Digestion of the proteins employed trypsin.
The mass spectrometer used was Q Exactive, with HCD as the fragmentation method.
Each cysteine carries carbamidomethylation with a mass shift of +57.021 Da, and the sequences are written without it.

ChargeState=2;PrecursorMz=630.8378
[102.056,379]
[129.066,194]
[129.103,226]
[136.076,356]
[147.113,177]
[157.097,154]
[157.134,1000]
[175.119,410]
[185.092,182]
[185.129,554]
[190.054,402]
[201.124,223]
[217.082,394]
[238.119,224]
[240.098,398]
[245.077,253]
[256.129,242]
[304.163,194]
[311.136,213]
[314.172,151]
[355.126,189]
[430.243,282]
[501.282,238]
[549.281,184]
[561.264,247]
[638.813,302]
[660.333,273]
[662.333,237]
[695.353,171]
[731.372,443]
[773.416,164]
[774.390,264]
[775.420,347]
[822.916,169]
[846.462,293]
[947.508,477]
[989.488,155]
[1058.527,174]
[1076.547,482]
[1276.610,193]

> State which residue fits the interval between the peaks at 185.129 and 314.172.
For a gap of 129.043, the match is glutamate (E), with residue mass 129.043.

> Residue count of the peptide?
Residues: 11.

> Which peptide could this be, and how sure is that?
1) ALETAIEEEKK: confident, 99%

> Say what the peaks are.
102.056 = imm E | 129.103 = y1-H2O | 147.113 = y1 | 157.134 = a2 | 185.129 = b2 | 314.172 = b3 | 662.333 = y5 | 775.420 = y6 | 846.462 = y7 | 947.508 = y8 | 1058.527 = y9-H2O | 1076.547 = y9

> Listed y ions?
y1, y5, y6, y7, y8 and y9.

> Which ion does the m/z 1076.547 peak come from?
That peak, m/z 1076.547, is y9: the last 9 residues (ETAIEEEKK), charge 1+.

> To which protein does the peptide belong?
ATP synthase subunit b (ATP5PB, A0A8V1A4N7, Gallus gallus), residues 146 to 156.